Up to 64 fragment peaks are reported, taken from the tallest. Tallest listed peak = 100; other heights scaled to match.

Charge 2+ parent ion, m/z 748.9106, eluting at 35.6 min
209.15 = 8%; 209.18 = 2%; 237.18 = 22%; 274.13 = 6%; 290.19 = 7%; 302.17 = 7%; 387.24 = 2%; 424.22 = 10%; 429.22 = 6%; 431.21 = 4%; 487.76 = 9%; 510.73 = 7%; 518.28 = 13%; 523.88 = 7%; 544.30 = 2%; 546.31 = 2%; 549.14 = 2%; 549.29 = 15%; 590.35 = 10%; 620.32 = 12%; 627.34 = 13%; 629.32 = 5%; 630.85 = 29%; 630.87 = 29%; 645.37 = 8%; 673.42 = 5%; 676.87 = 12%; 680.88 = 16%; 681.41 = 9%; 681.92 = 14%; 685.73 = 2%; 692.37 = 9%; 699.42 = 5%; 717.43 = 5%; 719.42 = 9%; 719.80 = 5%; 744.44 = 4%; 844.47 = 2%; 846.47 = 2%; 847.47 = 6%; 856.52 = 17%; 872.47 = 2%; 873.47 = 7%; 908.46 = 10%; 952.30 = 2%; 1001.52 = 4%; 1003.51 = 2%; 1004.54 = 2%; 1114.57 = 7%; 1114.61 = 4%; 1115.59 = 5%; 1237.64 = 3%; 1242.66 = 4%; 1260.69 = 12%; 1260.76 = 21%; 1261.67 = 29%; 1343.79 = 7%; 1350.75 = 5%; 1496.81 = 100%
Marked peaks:
y4	518.28
y6	717.43
y7	846.47
y11	1260.69
y11 2+	630.85
b11	1237.64
y6-H2O	699.42
y11-H2O	1242.66
Top hit: HVPGFIEKAEELK
Estimated confidence: 0.90
Other candidates: none close
Mass error: +2.1 ppm | Cleavages seen: 5 of 12 | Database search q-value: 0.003 | Stretches of unproven order: H1-V2, P3-I6, K8-A9, L12-K13

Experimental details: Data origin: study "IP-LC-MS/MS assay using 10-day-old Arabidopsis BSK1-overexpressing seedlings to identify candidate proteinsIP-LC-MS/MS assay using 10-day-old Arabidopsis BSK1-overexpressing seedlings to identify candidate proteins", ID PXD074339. The sample originates from Arabidopsis thaliana. Recorded for this sample: material: seedlings; time: 10 days; extract: anti-GFP immunoprecipitation. Proteins were cut into peptides with trypsin. Mass spectrometer timsTOF Pro, fragmentation CID.